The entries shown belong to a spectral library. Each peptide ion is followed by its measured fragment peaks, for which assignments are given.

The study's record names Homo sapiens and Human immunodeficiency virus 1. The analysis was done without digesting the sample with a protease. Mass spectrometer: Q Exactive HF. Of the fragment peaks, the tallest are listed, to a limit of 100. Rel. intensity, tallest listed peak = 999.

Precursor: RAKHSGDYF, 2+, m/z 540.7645
    Mz 84.045 Int 99
    Mz 84.081 Int 966 (immonium K-NH3)
    Mz 86.097 Int 129
    Mz 88.039 Int 19 (immonium D)
    Mz 101.071 Int 34
    Mz 101.107 Int 23 (immonium K)
    Mz 102.055 Int 36
    Mz 110.071 Int 92 (immonium H)
    Mz 115.087 Int 33
    Mz 120.081 Int 118 (immonium F)
    Mz 129.103 Int 999
    Mz 136.076 Int 138 (immonium Y)
    Mz 139.087 Int 17
    Mz 140.118 Int 53
    Mz 141.102 Int 37
    Mz 143.118 Int 45
    Mz 147.113 Int 18
    Mz 155.118 Int 24
    Mz 166.086 Int 38 (y1)
    Mz 169.097 Int 31
    Mz 171.113 Int 16
    Mz 173.092 Int 36
    Mz 173.129 Int 15
    Mz 175.119 Int 22
    Mz 182.082 Int 28
    Mz 183.113 Int 18
    Mz 186.124 Int 23
    Mz 197.165 Int 14
    Mz 199.108 Int 20
    Mz 200.140 Int 60
    Mz 211.119 Int 18 (b2-NH3)
    Mz 216.135 Int 14
    Mz 218.150 Int 14
    Mz 226.155 Int 116
    Mz 228.146 Int 24 (b2)
    Mz 231.124 Int 14
    Mz 237.091 Int 10
    Mz 237.124 Int 11
    Mz 240.134 Int 28
    Mz 245.176 Int 27
    Mz 251.103 Int 19
    Mz 257.197 Int 29
    Mz 259.165 Int 19
    Mz 260.088 Int 29 (int SGD)
    Mz 269.114 Int 19
    Mz 284.688 Int 11
    Mz 297.192 Int 15
    Mz 311.146 Int 29
    Mz 323.208 Int 13
    Mz 328.235 Int 13
    Mz 329.150 Int 51 (y2)
    Mz 331.099 Int 22
    Mz 341.244 Int 25
    Mz 354.250 Int 11
    Mz 356.241 Int 46 (b3)
    Mz 395.156 Int 14
    Mz 422.060 Int 11
    Mz 431.309 Int 13
    Mz 435.223 Int 16
    Mz 440.273 Int 10
    Mz 449.189 Int 14
    Mz 451.230 Int 15
    Mz 475.291 Int 27 (b4-H2O)
    Mz 493.300 Int 39 (b4)
    Mz 495.299 Int 16
    Mz 504.305 Int 33
    Mz 512.332 Int 23
    Mz 568.368 Int 27
    Mz 580.331 Int 21 (b5)
    Mz 637.354 Int 31 (b6)
    Mz 654.351 Int 14
    Mz 682.347 Int 27
    Mz 706.374 Int 36
    Mz 725.288 Int 13 (y6)
    Mz 734.370 Int 66 (b7-H2O)
    Mz 746.399 Int 31
    Mz 752.381 Int 230 (b7)
    Mz 811.388 Int 23
    Mz 840.458 Int 15
    Mz 866.549 Int 18
    Mz 870.419 Int 32
    Mz 880.406 Int 16
    Mz 887.449 Int 154 (a8)
    Mz 897.433 Int 77 (b8-H2O)
    Mz 915.443 Int 221 (b8)
    Mz 933.453 Int 41
    Mz 950.890 Int 22
    Mz 989.088 Int 27
    Mz 1034.518 Int 16
    Mz 1034.637 Int 41
    Mz 1043.624 Int 77
    Mz 1053.137 Int 39
    Mz 1062.515 Int 62
    Mz 1080.523 Int 382 (p)
    Mz 1142.070 Int 13
    Mz 1281.717 Int 12
Chance of being right: 0.99

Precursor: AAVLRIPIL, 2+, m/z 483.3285
    Mz 70.065 Int 782 (immonium P)
    Mz 72.081 Int 988 (immonium V)
    Mz 73.065 Int 31
    Mz 75.044 Int 171
    Mz 79.021 Int 24
    Mz 84.044 Int 39
    Mz 84.081 Int 182
    Mz 86.096 Int 999 (immonium L/I)
    Mz 101.060 Int 63
    Mz 104.071 Int 44
    Mz 113.060 Int 63
    Mz 115.075 Int 32
    Mz 115.087 Int 502 (a2)
    Mz 120.081 Int 258
    Mz 129.055 Int 35
    Mz 129.091 Int 149
    Mz 129.102 Int 139
    Mz 131.070 Int 103
    Mz 132.102 Int 487 (y1)
    Mz 136.076 Int 64
    Mz 143.082 Int 302 (b2)
    Mz 143.118 Int 34 (int AV-CO)
    Mz 147.112 Int 37
    Mz 149.081 Int 32
    Mz 166.086 Int 28
    Mz 171.113 Int 35 (int AV)
    Mz 173.080 Int 28
    Mz 173.129 Int 18
    Mz 182.081 Int 17
    Mz 183.149 Int 220 (int IP-CO)
    Mz 184.074 Int 54
    Mz 187.097 Int 22
    Mz 191.118 Int 154
    Mz 197.129 Int 163
    Mz 200.139 Int 15
    Mz 201.124 Int 18
    Mz 202.108 Int 32
    Mz 203.128 Int 23
    Mz 205.107 Int 27
    Mz 207.098 Int 30
    Mz 211.144 Int 241 (int IP)
    Mz 219.113 Int 80
    Mz 219.135 Int 32
    Mz 223.108 Int 20
    Mz 233.165 Int 20
    Mz 233.660 Int 18
    Mz 242.150 Int 211 (b3)
    Mz 245.186 Int 36 (y2)
    Mz 256.171 Int 24 (b5++)
    Mz 261.134 Int 16
    Mz 270.193 Int 20 (int LR)
    Mz 282.919 Int 15
    Mz 283.129 Int 32
    Mz 324.228 Int 19 (y3-H2O)
    Mz 342.239 Int 207 (y3)
    Mz 346.745 Int 20
    Mz 361.741 Int 14
    Mz 369.261 Int 30 (int VLR)
    Mz 369.322 Int 34
    Mz 402.185 Int 38
    Mz 417.188 Int 24
    Mz 437.097 Int 27
    Mz 438.093 Int 15
    Mz 440.299 Int 17 (int AVLR)
    Mz 447.208 Int 21
    Mz 455.323 Int 67 (y4)
    Mz 485.299 Int 22
    Mz 497.319 Int 26
    Mz 497.356 Int 17
    Mz 508.325 Int 42
    Mz 511.336 Int 351 (b5)
    Mz 551.403 Int 29
    Mz 553.382 Int 45
    Mz 561.318 Int 64
    Mz 565.419 Int 40
    Mz 579.398 Int 252
    Mz 593.413 Int 57
    Mz 596.425 Int 163 (a6)
    Mz 608.388 Int 227
    Mz 611.424 Int 186 (y5)
    Mz 617.252 Int 50
    Mz 622.404 Int 194
    Mz 624.419 Int 563 (b6)
    Mz 650.435 Int 83
    Mz 664.487 Int 126
    Mz 683.383 Int 15
    Mz 692.482 Int 200
    Mz 693.477 Int 74 (a7)
    Mz 721.473 Int 376 (b7)
    Mz 724.508 Int 546 (y6)
    Mz 735.523 Int 21
    Mz 747.383 Int 41
    Mz 763.518 Int 21
    Mz 806.562 Int 211 (a8)
    Mz 823.577 Int 294 (y7)
    Mz 834.557 Int 223 (b8)
    Mz 877.414 Int 51
    Mz 921.404 Int 26
    Mz 949.398 Int 93
    Mz 966.425 Int 93
Chance of being right: 0.99